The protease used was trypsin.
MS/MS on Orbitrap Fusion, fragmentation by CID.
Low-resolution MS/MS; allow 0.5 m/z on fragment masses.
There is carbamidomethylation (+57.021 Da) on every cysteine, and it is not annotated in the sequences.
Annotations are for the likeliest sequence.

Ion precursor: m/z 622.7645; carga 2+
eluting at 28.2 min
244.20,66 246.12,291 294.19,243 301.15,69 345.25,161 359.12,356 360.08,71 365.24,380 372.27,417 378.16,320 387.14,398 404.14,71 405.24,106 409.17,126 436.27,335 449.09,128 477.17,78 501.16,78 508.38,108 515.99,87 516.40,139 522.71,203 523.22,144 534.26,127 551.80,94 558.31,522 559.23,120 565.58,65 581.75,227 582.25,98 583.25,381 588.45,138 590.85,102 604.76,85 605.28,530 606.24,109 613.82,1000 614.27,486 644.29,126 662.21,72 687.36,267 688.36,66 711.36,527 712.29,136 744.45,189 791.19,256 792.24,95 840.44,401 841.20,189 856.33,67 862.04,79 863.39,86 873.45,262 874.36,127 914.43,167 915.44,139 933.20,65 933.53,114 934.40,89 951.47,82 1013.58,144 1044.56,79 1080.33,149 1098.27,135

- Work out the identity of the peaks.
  {"294.19": "y2", "365.24": "y3", "387.14": "b4-H2O", "405.24": "b4", "436.27": "y4", "522.71": "y9(2+)", "534.26": "b5", "558.31": "y10(2+)", "583.25": "y5", "613.82": "precursor-H2O(2+)", "644.29": "b6-H2O", "662.21": "b6", "711.36": "y6", "712.29": "y6+i", "840.44": "y7", "863.39": "b8-NH3", "951.47": "b9", "1044.56": "y9"}

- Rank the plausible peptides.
  EAGFEQM[Oxidation]AAM[Oxidation]K (99%)

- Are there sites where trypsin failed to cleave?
  No.

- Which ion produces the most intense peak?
  The signal at m/z 613.82 corresponds to precursor-H2O(2+), namely the whole peptide after loss of water.

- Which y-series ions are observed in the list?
  y2, y3, y4, y5, y6, y7, y9 and y10.